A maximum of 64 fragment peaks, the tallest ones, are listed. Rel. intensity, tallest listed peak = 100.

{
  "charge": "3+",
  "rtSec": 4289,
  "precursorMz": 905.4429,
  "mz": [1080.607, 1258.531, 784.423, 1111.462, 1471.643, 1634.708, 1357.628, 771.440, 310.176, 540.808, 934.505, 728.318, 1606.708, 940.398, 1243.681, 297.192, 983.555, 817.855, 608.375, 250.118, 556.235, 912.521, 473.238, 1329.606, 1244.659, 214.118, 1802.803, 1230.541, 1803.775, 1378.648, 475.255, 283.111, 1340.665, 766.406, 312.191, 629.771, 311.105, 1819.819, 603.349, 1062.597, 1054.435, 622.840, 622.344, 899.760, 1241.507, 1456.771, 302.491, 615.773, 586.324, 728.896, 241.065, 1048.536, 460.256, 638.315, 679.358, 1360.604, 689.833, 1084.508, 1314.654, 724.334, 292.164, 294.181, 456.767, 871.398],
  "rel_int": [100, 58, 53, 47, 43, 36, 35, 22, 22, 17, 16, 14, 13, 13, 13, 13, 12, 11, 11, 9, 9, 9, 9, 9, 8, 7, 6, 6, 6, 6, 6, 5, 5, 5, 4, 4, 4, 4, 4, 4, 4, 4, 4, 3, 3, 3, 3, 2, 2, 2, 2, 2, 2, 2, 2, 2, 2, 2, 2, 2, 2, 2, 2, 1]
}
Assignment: C[Pyro-carbamidomethyl]PFPSRPDNGFVNYPAKPTLYYK - likely
Precursor neutral mass: 2713.307 Da
Peak annotations: 214.118 [internal VN], 241.065 [b2], 292.164 [y2-H2O], 294.181 [internal PTL-H2O], 297.192 [internal PAK], 310.176 [y2], 312.191 [internal PTL], 456.767 [y7 2+], 460.256 [internal YPAK], 473.238 [y3], 475.255 [internal PTLY], 540.808 [y9 2+], 556.235 [b10 2+], 586.324 [y4], 608.375 [internal PAKPTL], 622.344 [y10 2+], 622.840 [y10 2+ 13C], 629.771 [b11 2+], 638.315 [internal PTLYY], 679.358 [y11 2+], 728.318 [b6], 728.896 [y12 2+], 766.406 [y6-H2O], 784.423 [y6], 817.855 [b14 2+], 899.760 [parent-NH3 3+], 912.521 [y7], 940.398 [b8], 983.555 [y8], 1054.435 [b9], 1062.597 [y9-H2O], 1080.607 [y9], 1111.462 [b10], 1230.541 [a11], 1241.507 [b11-NH3], 1243.681 [y10], 1258.531 [b11], 1456.771 [y12], 1471.643 [b13], 1606.708 [a14], 1634.708 [b14], 1802.803 [b16]

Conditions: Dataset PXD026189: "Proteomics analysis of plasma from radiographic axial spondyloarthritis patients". Source organism: Homo sapiens. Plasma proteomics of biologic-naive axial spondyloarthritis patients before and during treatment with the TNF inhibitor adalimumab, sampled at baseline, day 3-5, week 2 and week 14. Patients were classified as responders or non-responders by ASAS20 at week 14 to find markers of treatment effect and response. Sample conditions: material: depleted plasma; treatment: adalimumab; clinical group: axial spondyloarthritis, non-responder. Peptides were produced with trypsin as the protease. Instrument: Q Exactive HF.